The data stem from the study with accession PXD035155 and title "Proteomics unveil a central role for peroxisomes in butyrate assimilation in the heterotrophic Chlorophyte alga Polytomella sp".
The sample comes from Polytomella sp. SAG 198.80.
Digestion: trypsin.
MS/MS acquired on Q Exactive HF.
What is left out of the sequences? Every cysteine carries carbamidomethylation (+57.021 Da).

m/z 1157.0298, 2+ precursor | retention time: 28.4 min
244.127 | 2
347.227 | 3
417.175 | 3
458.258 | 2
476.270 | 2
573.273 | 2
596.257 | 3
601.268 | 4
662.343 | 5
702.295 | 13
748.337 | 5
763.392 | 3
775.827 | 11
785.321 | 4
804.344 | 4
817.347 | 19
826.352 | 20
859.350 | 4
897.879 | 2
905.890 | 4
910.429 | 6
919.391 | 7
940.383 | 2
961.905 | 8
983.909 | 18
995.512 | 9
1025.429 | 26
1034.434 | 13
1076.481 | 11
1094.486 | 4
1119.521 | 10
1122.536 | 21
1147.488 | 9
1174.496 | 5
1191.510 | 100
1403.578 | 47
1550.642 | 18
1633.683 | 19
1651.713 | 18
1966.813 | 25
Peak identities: 244.127 is b3 | 347.227 is y3 | 417.175 is internal TWE | 458.258 is y4-H2O | 476.270 is y4 | 573.273 is a6 | 596.257 is b11++ | 601.268 is b6 | 662.343 is y5 | 702.295 is b13++ | 748.337 is b7 | 763.392 is y6 | 775.827 is b14++ | 817.347 is b15-H2O++ | 826.352 is b15++ | 919.391 is b16++ | 983.909 is b17++ | 1025.429 is b18-H2O++ | 1034.434 is b18++ | 1076.481 is b10 | 1122.536 is y9 | 1191.510 is b11 | 1403.578 is b13 | 1550.642 is b14 | 1633.683 is b15-H2O | 1651.713 is b15 | 1966.813 is b17
Likeliest peptide: TAAYGHFGRDDPDFTWETVK
Reliability: 0.99
PTMs: none; Molecular formula: C105H145N27O33; Calculated monoisotopic mass: 2312.0498 Da; Intensity explained: 85%; Source protein: S-adenosylmethionine synthase (PPAR00522_LOCUS7771, A0A7S0YBR9); Location: 367-386; Neutral mass: 2312.045 Da; Order not fixed by the main ion series: T1-A3, Y4-H6, G8-D10, P12-D13, V19-K20